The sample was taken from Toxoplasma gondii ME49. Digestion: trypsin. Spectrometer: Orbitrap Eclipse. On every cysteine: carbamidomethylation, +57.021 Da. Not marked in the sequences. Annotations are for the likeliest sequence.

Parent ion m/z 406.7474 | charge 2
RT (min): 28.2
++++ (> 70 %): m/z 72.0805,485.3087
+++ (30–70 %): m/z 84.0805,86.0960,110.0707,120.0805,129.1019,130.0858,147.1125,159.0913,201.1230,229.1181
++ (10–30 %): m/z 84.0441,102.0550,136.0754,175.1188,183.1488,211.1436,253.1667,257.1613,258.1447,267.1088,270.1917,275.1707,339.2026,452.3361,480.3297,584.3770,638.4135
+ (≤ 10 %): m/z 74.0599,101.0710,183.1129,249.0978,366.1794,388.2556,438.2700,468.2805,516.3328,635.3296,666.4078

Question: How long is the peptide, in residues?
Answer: Its length is 7 residues.

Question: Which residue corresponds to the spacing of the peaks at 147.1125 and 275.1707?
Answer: The gap is 128.0582, which matches glutamine (Q), residue mass 128.0586.

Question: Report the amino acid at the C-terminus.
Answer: The residue is lysine (K).

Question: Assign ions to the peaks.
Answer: imm(V) 72.0805, imm(E-18) 84.0441, imm(K-17) 84.0805, imm(L/I) 86.0960, imm(Q) 101.0710, imm(E) 102.0550, y_1-18 129.1019, y_1-17 130.0858, y_1 147.1125, internal-PL-28 183.1488, a_2 201.1230, internal-PL 211.1436, b_2 229.1181, y_2-18 257.1613, y_2-17 258.1447, y_2 275.1707, internal-PLQ 339.2026, y_3 388.2556, internal-VPLQ 438.2700, y_4-17 468.2805, y_4 485.3087, y_5 584.3770

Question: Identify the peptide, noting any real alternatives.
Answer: VEVPLQK (high)

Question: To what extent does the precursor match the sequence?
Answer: Theoretical m/z = 406.7475, thus error = -0.1 ppm.

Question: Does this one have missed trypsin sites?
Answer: Count: 0.